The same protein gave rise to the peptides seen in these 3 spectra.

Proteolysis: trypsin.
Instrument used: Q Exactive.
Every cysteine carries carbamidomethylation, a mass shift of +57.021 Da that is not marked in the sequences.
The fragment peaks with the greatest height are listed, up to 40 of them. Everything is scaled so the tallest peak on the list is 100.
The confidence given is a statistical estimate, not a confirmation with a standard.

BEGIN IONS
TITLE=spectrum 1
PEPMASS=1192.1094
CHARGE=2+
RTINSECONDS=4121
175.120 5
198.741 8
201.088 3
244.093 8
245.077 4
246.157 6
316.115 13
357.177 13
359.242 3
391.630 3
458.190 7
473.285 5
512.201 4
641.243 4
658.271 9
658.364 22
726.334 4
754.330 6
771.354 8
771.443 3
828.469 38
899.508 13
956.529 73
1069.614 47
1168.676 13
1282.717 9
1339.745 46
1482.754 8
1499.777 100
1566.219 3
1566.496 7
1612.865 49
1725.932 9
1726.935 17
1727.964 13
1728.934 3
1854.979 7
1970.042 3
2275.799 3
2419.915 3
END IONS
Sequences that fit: {"AEDVNELICGNVLGAGLGQNIAR": "99%"}
Peaks accounted for:
| m/z | ion |
|---|---|
| 1499.78 | y15 |
| 956.53 | y10 |
| 1612.87 | y16 |
| 1069.61 | y11 |
| 1339.75 | y14 |
| 828.47 | y8 |
| 658.36 | y6 |
| 1726.94 | y17 iso1 |
| 899.51 | y9 |
| 1168.68 | y12 |
| 316.12 | b3 |
| 357.18 | internal NEL |
| 1725.93 | y17 |
| 1282.72 | y13 |
| 658.27 | b6 |
| 1482.75 | y15-NH3 |
| 771.35 | b7 |
| 244.09 | internal NE |
| 1854.98 | y18 |
| 458.19 | internal EDVN |
| 754.33 | b7-NH3 |
| 246.16 | y2 |
| 175.12 | y1 |
| 473.29 | y4 |
| 512.20 | b5-NH3 |
| 641.24 | b6-NH3 |
| 245.08 | internal ED |
| 771.44 | y7 |
| 359.24 | y3 |
| 201.09 | b2 |

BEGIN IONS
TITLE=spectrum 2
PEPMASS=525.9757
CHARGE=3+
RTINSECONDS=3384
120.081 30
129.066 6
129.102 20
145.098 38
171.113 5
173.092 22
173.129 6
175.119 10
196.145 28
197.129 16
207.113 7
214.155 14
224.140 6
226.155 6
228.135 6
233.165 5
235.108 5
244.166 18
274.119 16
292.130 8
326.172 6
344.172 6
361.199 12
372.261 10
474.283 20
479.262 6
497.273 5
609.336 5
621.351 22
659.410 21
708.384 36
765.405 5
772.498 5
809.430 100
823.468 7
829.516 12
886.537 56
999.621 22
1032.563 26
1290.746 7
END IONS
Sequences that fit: {"TAIGSFLGGLSTVKPK": "99%"}
Peaks accounted for:
| m/z | ion |
|---|---|
| 886.54 | y9 |
| 145.10 | a2 |
| 120.08 | imm F |
| 999.62 | y10 |
| 173.09 | b2 |
| 659.41 | y6 |
| 129.10 | y1-H2O |
| 244.17 | y2 |
| 274.12 | internal GSF-H2O |
| 829.52 | y8 |
| 372.26 | y3 |
| 292.13 | internal GSF |
| 1290.75 | y13 |
| 226.16 | y2-H2O |
| 228.14 | internal LGG |
| 772.50 | y7 |
Probably mixed in: QITSFIWR (2+), giving y1 175.12, y2 361.20, y3 474.28, y4 621.35, y5 708.38, y6 809.43

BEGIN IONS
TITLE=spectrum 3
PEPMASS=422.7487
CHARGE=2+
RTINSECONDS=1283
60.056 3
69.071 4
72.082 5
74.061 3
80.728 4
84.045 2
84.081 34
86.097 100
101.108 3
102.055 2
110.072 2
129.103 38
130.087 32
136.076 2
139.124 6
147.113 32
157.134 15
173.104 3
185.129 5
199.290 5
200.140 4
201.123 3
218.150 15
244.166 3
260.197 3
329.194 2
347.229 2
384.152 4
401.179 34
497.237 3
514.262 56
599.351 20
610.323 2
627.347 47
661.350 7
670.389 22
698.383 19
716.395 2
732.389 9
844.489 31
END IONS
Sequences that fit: {"REDLLAK": "98%"}
Peaks accounted for:
| m/z | ion |
|---|---|
| 86.10 | imm L/I |
| 514.26 | b4 |
| 627.35 | b5 |
| 129.10 | y1-H2O |
| 84.08 | imm K-NH3 |
| 401.18 | b3 |
| 130.09 | y1-NH3 |
| 147.11 | y1 |
| 844.49 | prec |
| 670.39 | a6 |
| 599.35 | a5 |
| 698.38 | b6 |
| 157.13 | internal LA-CO |
| 218.15 | y2 |
| 185.13 | internal LA |
| 200.14 | y2-H2O |
| 384.15 | b3-NH3 |
| 497.24 | b4-NH3 |
| 201.12 | y2-NH3 |
| 101.11 | imm K |
| 102.06 | imm E |
| 84.05 | imm E-H2O |
| 610.32 | b5-NH3 |

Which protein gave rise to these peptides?
Acetyl-CoA C-acetyltransferase (atoB, A0A0B7GYD1, Treponema phagedenis).

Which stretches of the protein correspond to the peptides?
TAIGSFLGGLSTVKPK (14-29), AEDVNELICGNVLGAGLGQNIAR (47-69), REDLLAK (341-347).

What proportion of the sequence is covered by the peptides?
46 of its 404 residues (11%).